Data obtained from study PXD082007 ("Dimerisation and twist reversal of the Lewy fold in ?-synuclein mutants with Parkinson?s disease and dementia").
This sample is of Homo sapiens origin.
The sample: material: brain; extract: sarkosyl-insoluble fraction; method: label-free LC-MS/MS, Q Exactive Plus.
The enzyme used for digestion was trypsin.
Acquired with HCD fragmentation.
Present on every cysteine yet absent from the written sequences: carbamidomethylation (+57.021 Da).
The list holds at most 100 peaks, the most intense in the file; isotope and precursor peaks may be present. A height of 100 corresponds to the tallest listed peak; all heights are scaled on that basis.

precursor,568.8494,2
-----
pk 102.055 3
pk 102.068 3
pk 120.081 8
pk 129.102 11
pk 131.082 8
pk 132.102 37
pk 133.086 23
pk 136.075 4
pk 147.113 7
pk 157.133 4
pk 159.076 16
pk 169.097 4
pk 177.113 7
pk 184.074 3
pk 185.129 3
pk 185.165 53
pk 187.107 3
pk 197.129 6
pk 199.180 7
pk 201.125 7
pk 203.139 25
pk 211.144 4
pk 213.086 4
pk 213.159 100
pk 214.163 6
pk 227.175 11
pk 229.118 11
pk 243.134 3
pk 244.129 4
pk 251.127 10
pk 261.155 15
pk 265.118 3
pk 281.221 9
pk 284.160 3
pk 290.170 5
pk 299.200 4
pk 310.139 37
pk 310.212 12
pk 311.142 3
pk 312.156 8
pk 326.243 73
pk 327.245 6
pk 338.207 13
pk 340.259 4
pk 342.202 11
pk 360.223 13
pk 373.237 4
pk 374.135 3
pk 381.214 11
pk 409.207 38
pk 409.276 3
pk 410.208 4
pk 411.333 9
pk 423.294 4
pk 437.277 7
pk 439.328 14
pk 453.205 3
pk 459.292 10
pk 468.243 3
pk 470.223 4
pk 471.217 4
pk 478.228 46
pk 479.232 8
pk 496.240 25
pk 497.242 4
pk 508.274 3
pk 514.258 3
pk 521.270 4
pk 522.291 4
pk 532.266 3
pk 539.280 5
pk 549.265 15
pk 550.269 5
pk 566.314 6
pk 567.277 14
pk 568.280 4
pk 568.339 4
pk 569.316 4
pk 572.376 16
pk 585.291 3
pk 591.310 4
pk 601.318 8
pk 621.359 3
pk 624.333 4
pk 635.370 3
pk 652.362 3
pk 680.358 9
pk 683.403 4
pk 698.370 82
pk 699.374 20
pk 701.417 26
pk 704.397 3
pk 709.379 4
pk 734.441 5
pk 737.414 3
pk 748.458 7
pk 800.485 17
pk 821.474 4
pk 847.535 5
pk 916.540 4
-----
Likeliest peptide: VLLLPPDVSAL - 0.99
Molecular formula: C54H93N11O15
Monoisotopic mass: 1135.6853 Da
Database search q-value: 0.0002
From protein: Reticulon-4 (RTN4, Q9NQC3)
Location: 948-958
Precursor neutral mass: 1135.684 Da
Peak identities:
y1 132.10
y2-18 185.13
a2 185.17
y2 203.14
b2 213.16
b2 isotope 214.16
y3 290.17
int. PPD 310.14
int. PPD isotope 311.14
int. PDV 312.16
b3 326.24
b3 isotope 327.25
int. LLL 340.26
int. PPDV 409.21
int. PPDV isotope 410.21
a4 411.33
b4 439.33
int. PDVSA 470.22
int. PPDVS 496.24
int. PPDVS isotope 497.24
int. PPDVSA 567.28
int. PPDVSA isotope 568.28
y6 601.32
y7-18 680.36
y7 698.37
y7 isotope 699.37
b7 748.46
b8 847.54
b9-18 916.54